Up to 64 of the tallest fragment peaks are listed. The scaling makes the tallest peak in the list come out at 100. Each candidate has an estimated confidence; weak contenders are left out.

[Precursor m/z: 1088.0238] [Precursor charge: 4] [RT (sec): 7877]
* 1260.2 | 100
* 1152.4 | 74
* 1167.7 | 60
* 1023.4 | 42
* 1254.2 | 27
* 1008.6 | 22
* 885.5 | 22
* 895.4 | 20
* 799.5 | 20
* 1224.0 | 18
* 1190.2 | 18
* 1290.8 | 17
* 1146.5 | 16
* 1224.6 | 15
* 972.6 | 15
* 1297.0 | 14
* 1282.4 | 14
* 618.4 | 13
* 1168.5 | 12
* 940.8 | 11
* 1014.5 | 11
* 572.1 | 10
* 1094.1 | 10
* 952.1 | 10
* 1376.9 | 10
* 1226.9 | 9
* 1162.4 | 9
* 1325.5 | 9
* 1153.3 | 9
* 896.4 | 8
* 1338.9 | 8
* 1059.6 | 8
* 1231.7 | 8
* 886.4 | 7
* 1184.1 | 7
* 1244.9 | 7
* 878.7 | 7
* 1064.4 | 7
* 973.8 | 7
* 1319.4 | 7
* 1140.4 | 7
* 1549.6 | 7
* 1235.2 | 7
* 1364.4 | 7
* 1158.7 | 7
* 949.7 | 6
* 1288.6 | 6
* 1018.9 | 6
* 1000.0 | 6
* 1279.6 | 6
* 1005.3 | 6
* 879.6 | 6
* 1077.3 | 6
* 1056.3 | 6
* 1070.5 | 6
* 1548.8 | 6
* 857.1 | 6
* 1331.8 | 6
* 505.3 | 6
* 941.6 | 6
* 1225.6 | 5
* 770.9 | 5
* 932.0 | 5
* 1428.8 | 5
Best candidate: SGDPSQPLLPQHSSLETQLFC(cam)EQGDGGTEGHSPSGILEK(tmt)
Confidence: 0.98
Mods: carbamidomethylation on C21 and a TMT 6/10/11-plex tag on K39; Calculated monoisotopic mass: 4348.0757 Da; Bond coverage: 19 of 38; Species: Homo sapiens
Ions assigned: 505.3 (y(2)), 618.4 (y(3)), 972.6 (y(7)), 1059.6 (y(8)), 770.9 (y(13) 2+), 799.5 (y(14) 2+), 857.1 (y(15) 2+), 885.5 (y(16) 2+), 1094.1 (y(19) 2+), 1167.7 (y(20) 2+), 1224.0 (y(21) 2+), 1338.9 (y(23) 2+), 1152.4 (y(30) 3+), 1190.2 (y(31) 3+), 1260.2 (y(33) 3+), 572.1 (b(6)), 895.4 (b(9)), 952.1 (b(18) 2+), 1008.6 (b(19) 2+), 1162.4 (b(21) 2+), 1226.9 (b(22) 2+), 1290.8 (b(23) 2+), 1376.9 (b(25) 2+), 1548.8 (b(29) 2+), 1325.5 (b(38) 3+), 1282.4 (b(37) 3+ or b(23)-NH3 2+), 896.4 (b(9) isotope), 973.8 (y(7) isotope)

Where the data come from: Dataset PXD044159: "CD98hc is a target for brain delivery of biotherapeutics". Origin (species): Homo sapiens. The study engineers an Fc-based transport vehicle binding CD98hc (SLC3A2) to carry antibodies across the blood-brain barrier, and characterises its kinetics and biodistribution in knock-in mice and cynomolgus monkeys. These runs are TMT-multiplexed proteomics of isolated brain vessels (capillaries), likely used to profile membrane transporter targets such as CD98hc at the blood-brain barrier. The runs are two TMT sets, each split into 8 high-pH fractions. The peptides result from digestion with trypsin. The instrument in this experiment was Orbitrap Fusion; ions were fragmented by CID. The fragment scans are low resolution (about ±0.5 m/z).